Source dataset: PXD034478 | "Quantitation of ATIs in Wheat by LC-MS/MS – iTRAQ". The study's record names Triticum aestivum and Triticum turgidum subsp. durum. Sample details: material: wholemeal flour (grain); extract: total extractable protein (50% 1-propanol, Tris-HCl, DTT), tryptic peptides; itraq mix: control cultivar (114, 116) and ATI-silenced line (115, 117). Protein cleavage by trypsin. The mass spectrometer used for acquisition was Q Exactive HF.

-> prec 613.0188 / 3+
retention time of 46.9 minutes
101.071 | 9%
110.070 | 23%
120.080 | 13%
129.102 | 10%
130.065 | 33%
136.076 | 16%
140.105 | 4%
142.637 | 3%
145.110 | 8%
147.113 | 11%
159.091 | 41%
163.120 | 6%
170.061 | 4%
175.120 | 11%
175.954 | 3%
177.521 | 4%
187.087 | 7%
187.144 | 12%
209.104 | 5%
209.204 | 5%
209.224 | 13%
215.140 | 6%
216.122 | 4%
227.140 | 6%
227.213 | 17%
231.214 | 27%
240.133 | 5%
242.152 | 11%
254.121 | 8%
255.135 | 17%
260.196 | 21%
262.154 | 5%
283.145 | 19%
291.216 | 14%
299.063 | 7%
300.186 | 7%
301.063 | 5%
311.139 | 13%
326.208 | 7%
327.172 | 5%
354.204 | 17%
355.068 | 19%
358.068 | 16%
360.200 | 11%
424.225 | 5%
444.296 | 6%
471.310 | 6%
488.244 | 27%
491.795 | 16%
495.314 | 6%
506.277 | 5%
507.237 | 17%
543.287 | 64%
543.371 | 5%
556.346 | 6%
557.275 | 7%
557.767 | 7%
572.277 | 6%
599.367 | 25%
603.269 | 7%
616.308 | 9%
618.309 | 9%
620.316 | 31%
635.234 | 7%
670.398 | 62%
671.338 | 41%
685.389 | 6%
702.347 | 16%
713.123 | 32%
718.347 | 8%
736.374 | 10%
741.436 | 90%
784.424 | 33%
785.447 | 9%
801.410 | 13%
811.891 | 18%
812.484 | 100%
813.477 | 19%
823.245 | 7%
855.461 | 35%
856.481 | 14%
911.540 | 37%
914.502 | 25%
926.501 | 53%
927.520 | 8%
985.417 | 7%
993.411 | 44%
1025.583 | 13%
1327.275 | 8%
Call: [iTRAQ4plex]-LAAAQAAAVAAIQPSSPR [secure, 99%]
PTMs: an iTRAQ 4-plex tag on the N-terminus | Calculated monoisotopic mass: 1836.0339 Da | Error: +0.3 ppm | Matched intensity: 41% | Cleavages seen: 11 of 17 | Residues whose order the peaks leave open: L1-A4, P14-P17
Fragment assignments: 101.071: imm. Q, 145.110: intact tag, 175.120: y1, 242.152: internal AAV, 327.172: y6-H2O++, 471.310: b4, 543.287: y5, 599.367: b5, 670.398: b6, 671.338: y6, 741.436: b7, 784.424: y7, 812.484: b8, 855.461: y8, 911.540: b9, 926.501: y9, 1025.583: y10